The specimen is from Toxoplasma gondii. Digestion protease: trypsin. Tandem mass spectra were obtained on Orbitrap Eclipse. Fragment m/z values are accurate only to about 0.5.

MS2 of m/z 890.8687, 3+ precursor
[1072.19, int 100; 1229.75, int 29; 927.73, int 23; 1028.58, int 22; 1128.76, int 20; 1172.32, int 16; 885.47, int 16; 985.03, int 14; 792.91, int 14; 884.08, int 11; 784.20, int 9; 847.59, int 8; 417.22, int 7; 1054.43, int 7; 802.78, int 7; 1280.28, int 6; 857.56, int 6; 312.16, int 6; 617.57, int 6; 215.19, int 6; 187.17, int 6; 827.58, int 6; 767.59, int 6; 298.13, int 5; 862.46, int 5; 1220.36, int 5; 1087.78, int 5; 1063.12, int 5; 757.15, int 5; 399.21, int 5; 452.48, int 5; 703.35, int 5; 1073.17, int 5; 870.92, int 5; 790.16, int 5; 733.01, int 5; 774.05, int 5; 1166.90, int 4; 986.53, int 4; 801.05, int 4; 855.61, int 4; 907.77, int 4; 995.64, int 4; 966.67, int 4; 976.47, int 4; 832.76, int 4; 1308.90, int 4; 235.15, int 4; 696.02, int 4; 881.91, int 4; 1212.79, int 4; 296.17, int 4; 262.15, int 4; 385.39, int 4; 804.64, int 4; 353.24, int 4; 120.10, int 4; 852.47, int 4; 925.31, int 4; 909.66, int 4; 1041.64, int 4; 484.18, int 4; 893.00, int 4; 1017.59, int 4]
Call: RAPSPVPVVLAPPTGPAPQIAILRPR 60%; none of these 40%
Peak identities: 353.24 [b7 2+]; 792.91 [y15 2+]; 966.67 [y8]; 1087.78 [b11]